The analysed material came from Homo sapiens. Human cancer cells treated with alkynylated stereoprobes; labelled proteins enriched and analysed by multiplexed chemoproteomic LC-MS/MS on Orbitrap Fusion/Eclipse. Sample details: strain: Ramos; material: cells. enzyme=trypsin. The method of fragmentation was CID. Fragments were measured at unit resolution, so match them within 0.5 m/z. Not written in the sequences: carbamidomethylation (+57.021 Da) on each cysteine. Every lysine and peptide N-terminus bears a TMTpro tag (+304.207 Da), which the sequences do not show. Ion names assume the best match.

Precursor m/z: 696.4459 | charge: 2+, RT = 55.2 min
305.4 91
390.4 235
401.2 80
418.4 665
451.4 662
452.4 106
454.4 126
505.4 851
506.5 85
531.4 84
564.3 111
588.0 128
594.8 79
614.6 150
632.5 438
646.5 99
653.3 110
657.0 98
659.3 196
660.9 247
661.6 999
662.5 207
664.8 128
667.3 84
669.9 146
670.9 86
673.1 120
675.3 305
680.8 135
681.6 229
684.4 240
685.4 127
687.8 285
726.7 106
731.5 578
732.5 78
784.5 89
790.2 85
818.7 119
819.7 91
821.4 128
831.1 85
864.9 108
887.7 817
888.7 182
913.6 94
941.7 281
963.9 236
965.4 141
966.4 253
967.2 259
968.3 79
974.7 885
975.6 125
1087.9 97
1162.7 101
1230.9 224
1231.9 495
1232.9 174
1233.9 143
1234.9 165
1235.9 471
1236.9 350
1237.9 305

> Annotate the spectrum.
661.6 is y3+ | 974.7 is y6+ | 505.4 is b2+ | 887.7 is y5+ | 418.4 is b1+ | 451.4 is y1+ | 731.5 is b4+ | 687.8 is precursor-H2O++ | 941.7 is b6+ | 390.4 is a1+ | 662.5 is y3+ M+1 | 888.7 is y5+ M+1 | 975.6 is y6+ M+1 | 452.4 is y1+ M+1 | 506.5 is b2+ M+1 | 732.5 is b4+ M+1

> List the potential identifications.
LSPEPLK
Estimated probability: 99%
Next best: none

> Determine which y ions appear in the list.
y1, y3, y5 and y6.

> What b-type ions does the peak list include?
b1, b2, b4 and b6.

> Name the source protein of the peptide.
F-actin-uncapping protein LRRC16A (CARMIL1, Q5VZK9), residues 436 to 442.

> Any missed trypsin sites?
No site was missed.